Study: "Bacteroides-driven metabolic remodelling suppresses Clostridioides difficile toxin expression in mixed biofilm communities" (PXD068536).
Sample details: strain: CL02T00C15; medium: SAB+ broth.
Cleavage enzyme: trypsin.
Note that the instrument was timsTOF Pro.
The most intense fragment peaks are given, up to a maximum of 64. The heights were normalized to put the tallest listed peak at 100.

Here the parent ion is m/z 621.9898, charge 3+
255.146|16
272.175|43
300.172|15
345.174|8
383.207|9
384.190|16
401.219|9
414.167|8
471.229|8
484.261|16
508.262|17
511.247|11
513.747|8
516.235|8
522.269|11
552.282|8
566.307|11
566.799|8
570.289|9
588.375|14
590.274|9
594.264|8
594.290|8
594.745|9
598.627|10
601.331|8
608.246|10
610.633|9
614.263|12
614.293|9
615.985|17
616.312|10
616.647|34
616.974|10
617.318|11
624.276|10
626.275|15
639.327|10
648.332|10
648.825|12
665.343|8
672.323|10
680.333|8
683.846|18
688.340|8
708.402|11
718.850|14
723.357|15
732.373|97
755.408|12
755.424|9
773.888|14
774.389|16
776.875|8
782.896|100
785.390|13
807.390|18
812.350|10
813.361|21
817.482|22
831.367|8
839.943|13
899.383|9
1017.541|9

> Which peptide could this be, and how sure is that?
#1 WLTPAYDAETQAEIKK - secure

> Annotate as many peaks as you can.
m/z 588.375: y5
m/z 817.482: y7
m/z 566.799: y10++
m/z 648.332: y11++
m/z 683.846: y12++
m/z 782.896: y14++
m/z 522.269: y14+++
m/z 300.172: b2
m/z 401.219: b3
m/z 732.373: b6
m/z 639.327: y11-H2O++
m/z 723.357: y13-H2O++
m/z 773.888: y14-H2O++
m/z 774.389: y14-NH3++
m/z 383.207: b3-H2O
m/z 272.175: a2
m/z 615.985: precursor-H2O+++
m/z 616.312: precursor-NH3+++